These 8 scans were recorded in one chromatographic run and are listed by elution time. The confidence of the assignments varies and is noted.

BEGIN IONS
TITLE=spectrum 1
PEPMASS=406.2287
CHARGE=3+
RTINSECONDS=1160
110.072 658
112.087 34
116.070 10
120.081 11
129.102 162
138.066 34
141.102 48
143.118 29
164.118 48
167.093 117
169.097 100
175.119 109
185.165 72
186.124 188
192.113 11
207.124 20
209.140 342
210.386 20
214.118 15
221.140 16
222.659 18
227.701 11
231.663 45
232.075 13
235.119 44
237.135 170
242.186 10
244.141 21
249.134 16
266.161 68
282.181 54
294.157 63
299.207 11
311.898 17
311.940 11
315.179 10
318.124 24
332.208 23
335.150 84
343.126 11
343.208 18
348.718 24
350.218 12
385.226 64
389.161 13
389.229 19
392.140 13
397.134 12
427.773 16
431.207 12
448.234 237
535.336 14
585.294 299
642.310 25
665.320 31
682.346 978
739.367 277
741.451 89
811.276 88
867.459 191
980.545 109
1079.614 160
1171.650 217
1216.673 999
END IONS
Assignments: {"y(1)": 175.12, "y(2)": 335.15, "y(3)": 448.23, "y(4)": 585.29, "y(5)": 682.35, "y(6)": 867.46, "y(7)": 980.55, "y(8)": 1079.61, "b(2)": 237.14, "b(3)": 350.22, "b(4)": 535.34, "b(6) 2+": 385.23, "y(2)-NH3": 318.12, "y(3)-NH3": 431.21, "y(5)-NH3": 665.32, "b(3)-H2O": 332.21, "a(2)": 209.14, "prec": 1216.67, "internal PH-CO": 207.12, "internal PH": 235.12, "internal IK(cam)": 299.21, "immonium H": 110.07, "immonium R-NH3": 112.09}
Leading candidate: HVIK(cam)PHIC(cam)R [leaning, 75%]

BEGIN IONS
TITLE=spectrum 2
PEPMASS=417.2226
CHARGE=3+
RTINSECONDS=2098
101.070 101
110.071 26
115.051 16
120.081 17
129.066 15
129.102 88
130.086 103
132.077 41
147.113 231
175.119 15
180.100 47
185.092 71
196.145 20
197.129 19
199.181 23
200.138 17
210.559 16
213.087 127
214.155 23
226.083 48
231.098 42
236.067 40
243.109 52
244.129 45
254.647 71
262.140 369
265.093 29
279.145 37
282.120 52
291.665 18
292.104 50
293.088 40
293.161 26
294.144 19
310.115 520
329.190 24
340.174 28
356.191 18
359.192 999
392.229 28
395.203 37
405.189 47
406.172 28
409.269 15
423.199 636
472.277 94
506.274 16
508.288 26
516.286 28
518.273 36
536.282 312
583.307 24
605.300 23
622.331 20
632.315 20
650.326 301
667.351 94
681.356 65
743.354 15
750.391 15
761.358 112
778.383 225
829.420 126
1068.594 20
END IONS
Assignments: {"y(1)": 147.11, "y(2)": 262.14, "y(3)": 359.19, "y(3) 2+": 180.10, "y(4)": 472.28, "b(2)": 310.12, "b(3)": 423.20, "b(4)": 536.28, "b(5)": 650.33, "b(6)": 778.38, "y(1)-H2O": 129.10, "y(1)-NH3": 130.09, "y(2)-H2O": 244.13, "y(5)-NH3": 583.31, "y(5)-H2O 2+": 291.67, "b(2)-H2O": 292.10, "b(3)-H2O": 405.19, "b(4)-H2O": 518.27, "b(5)-H2O": 632.32, "b(6)-NH3": 761.36, "a(2)": 282.12, "a(3)": 395.20, "a(4)": 508.29, "a(5)": 622.33, "a(6)": 750.39, "internal PD-CO": 185.09, "internal PD": 213.09, "internal NQ": 243.11, "internal INQ": 356.19, "immonium Q": 101.07, "immonium H": 110.07}
Leading candidate: DH(cam)LINQIPDK [doubtful, 35%] or (cam)-DHLINQIPDK [doubtful, 20%] or D(cam)HLINQIPDK [doubtful, 15%]

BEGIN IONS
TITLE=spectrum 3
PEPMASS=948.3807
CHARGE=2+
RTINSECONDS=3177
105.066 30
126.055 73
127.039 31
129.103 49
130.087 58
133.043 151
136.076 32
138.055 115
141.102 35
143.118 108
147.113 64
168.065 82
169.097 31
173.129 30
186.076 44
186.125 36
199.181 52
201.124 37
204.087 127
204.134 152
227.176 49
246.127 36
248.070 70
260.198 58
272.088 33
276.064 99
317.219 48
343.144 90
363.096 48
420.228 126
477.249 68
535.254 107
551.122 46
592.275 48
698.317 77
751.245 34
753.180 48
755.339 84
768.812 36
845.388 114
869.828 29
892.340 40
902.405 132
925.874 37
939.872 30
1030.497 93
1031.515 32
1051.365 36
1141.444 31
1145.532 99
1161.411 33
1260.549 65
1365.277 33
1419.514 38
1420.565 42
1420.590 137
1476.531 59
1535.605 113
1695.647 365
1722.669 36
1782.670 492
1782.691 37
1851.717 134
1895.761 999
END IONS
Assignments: {"y(1)": 147.11, "y(2)": 260.20, "y(3)": 420.23, "y(4)": 592.28, "y(5)": 755.34, "y(6)": 902.41, "y(7)": 1030.50, "y(8)": 1145.53, "y(9)": 1260.55, "y(10)": 1420.59, "y(11)": 1535.61, "y(12)": 1695.65, "y(13)": 1782.67, "b(2)": 201.12, "b(6)": 751.25, "b(9)": 1141.44, "b(11)": 1476.53, "y(1)-H2O": 129.10, "y(1)-NH3": 130.09, "b(3)-H2O": 343.14, "a(2)": 173.13, "prec-NH3 2+": 939.87, "prec": 1895.76, "internal SC(cam)D": 363.10, "internal C(cam)DC(cam)D": 551.12, "immonium C(cam)": 133.04, "immonium Y": 136.08}
Leading candidate: LSC(cam)DC(cam)DDKFYD(cam)C(cam)LK [doubtful, 25%] or LSC(cam)DC(cam)DDK(cam)FYDC(cam)LK [doubtful, 10%]

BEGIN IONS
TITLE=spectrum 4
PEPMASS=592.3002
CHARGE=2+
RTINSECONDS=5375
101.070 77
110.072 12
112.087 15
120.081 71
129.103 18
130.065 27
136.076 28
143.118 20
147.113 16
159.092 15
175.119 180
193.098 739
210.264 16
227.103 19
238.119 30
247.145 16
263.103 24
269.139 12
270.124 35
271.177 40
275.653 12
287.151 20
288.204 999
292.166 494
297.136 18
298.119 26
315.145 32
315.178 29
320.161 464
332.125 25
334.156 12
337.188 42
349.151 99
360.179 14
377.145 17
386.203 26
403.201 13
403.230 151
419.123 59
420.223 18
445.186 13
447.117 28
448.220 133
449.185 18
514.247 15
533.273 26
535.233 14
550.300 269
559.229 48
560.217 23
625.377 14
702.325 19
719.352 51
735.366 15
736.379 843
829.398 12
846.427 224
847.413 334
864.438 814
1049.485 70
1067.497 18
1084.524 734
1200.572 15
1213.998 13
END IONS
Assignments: no ion series assigned
Leading candidate: unidentified

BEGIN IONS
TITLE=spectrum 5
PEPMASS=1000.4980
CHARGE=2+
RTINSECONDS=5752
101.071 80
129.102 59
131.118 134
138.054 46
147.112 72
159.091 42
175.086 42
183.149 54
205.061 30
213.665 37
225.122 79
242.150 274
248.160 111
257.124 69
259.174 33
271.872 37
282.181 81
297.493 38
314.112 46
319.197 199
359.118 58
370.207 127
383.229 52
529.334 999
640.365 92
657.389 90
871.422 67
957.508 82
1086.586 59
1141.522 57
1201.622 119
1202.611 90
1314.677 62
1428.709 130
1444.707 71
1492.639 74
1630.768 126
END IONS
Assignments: {"y(1)": 147.11, "y(2)": 248.16, "y(3)": 319.20, "y(5)": 529.33, "y(6)": 657.39, "y(9)": 1086.59, "y(10)": 1201.62, "y(12)": 1444.71, "y(13)": 1630.77, "b(2)": 242.15, "b(3)": 370.21, "b(9)": 1141.52, "y(1)-H2O": 129.10, "y(6)-NH3": 640.37, "y(14)-NH3 2+": 871.42, "b(2)-NH3": 225.12, "internal QQ": 257.12, "internal PIA": 282.18, "internal NED": 359.12, "internal PIAT": 383.23, "immonium Q": 101.07, "immonium W": 159.09}
Leading candidate: LQQWNEDLNW(ox)QPIATK [tentative, 60%] or LQQW(ox)NEDLNWQPIATK [doubtful, 10%]

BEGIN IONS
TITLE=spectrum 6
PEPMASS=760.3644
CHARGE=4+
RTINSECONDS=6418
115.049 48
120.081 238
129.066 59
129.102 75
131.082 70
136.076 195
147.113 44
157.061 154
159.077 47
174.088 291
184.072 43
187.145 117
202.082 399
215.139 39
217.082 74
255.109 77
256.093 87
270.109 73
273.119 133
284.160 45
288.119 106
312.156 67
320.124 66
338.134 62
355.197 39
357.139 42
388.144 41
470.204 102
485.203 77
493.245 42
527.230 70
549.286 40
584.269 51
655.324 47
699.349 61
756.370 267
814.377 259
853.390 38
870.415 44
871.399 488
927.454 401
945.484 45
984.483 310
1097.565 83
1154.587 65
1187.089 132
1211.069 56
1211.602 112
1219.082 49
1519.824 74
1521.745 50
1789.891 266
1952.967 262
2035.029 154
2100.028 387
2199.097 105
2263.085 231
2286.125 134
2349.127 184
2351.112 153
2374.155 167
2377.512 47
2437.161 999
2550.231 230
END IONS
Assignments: {"y(1)": 147.11, "y(3)": 470.20, "y(4)": 655.32, "y(5)": 756.37, "y(6)": 871.40, "y(7)": 984.48, "y(8)": 1097.57, "y(8) 2+": 549.29, "y(9)": 1211.60, "y(11)": 1521.75, "y(14) 2+": 927.45, "y(15)": 1952.97, "y(16)": 2100.03, "y(17)": 2263.09, "y(19)": 2437.16, "y(19) 2+": 1219.08, "y(20)": 2550.23, "b(2)": 202.08, "b(3)": 273.12, "b(4)": 388.14, "y(1)-H2O": 129.10, "y(6)-H2O": 853.39, "y(14)-CH4SO": 1789.89, "y(17)-CH4SO": 2199.10, "y(18)-CH4SO": 2286.13, "y(19)-CH4SO 2+": 1187.09, "b(2)-H2O": 184.07, "b(3)-H2O": 255.11, "b(3)-NH3": 256.09, "b(6)-H2O": 584.27, "a(2)": 174.09, "internal SA-CO": 131.08, "internal SA": 159.08, "internal TI-CO": 187.15, "internal TI": 215.14, "internal DT": 217.08, "internal ADT-H2O": 270.11, "internal ADT": 288.12, "internal SSY-H2O": 320.12, "internal SSY": 338.13, "internal SSYF": 485.20, "immonium F": 120.08, "immonium Y": 136.08}
Leading candidate: NSADTISSYFVGKM(ox)YFNLIDTK(cam)C(cam)YK [leaning, 70%]

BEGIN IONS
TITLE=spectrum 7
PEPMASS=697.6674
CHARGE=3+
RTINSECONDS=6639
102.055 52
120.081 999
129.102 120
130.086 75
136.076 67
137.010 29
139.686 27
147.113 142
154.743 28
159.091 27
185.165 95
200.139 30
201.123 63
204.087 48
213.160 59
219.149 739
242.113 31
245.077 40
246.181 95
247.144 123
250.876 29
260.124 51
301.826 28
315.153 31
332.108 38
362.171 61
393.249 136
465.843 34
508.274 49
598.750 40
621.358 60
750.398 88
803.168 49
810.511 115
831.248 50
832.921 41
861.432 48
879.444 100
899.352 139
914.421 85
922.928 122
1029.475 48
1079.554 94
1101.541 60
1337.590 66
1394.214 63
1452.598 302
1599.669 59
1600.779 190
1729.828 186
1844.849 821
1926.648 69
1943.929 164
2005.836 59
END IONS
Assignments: {"y(1)": 147.11, "y(2)": 246.18, "y(3)": 393.25, "y(4)": 508.27, "y(5)": 621.36, "y(6)": 750.40, "y(7)": 879.44, "y(9)": 1079.55, "y(15)": 1729.83, "y(16)": 1844.85, "y(16) 2+": 922.93, "y(17)": 1943.93, "b(2)": 247.14, "b(3)": 362.17, "b(8)": 899.35, "y(1)-H2O": 129.10, "y(1)-NH3": 130.09, "y(7)-H2O": 861.43, "y(16)-NH3 2+": 914.42, "a(2)": 219.15, "internal LS": 201.12, "immonium E": 102.06, "immonium F": 120.08}
Leading candidate: FVDESANNLSIEELDFVK with a sodium ion in place of a proton (+21.982 Da); the site is not settled [fairly confident, 90%]

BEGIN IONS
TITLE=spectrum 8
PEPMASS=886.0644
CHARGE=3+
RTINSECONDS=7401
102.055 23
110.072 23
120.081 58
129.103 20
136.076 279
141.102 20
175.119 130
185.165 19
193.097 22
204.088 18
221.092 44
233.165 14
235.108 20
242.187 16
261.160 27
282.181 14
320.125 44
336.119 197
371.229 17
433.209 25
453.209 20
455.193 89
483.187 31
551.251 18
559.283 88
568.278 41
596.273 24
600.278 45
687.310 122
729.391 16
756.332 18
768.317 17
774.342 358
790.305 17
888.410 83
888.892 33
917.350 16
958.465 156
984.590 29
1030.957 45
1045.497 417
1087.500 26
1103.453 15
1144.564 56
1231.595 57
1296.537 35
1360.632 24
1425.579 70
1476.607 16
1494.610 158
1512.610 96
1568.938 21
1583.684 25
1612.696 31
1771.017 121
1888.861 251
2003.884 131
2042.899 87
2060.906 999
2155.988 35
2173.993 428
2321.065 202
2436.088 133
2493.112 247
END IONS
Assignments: {"y(1)": 175.12, "y(3)": 453.21, "y(4)": 600.28, "y(5)": 687.31, "y(6)": 774.34, "y(8)": 958.47, "y(9)": 1045.50, "y(10)": 1144.56, "y(11)": 1231.60, "y(12)": 1360.63, "y(13) 2+": 756.33, "y(16)": 1888.86, "y(17)": 2003.88, "y(18)": 2060.91, "y(18) 2+": 1030.96, "y(19)": 2173.99, "y(19) 2+": 1087.50, "y(20)": 2321.07, "y(21)": 2436.09, "y(22)": 2493.11, "b(2)": 221.09, "b(3)": 336.12, "b(4)": 483.19, "b(5)": 596.27, "b(7)": 768.32, "b(11)": 1296.54, "b(12)": 1425.58, "b(13)": 1512.61, "y(18)-H2O": 2042.90, "y(19)-H2O": 2155.99, "b(13)-H2O": 1494.61, "a(2)": 193.10, "a(4)": 455.19, "a(5)": 568.28, "internal FL-CO": 233.17, "internal SF": 235.11, "internal FL": 261.16, "internal GDF": 320.13, "internal VSAL": 371.23, "internal GDFL": 433.21, "immonium E": 102.06, "immonium F": 120.08, "immonium Y": 136.08}
Leading candidate: YGDFLGDIYTEESVSALSSFYDR with a sodium ion in place of a proton (+21.982 Da); the site is not settled [fairly confident, 90%]

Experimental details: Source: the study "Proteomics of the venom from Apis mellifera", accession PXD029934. Organism: Apis mellifera. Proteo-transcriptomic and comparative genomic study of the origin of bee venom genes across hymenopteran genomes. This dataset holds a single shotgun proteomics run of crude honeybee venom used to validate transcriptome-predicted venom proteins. Proteins were digested with trypsin. Spectra from Q Exactive HF-X.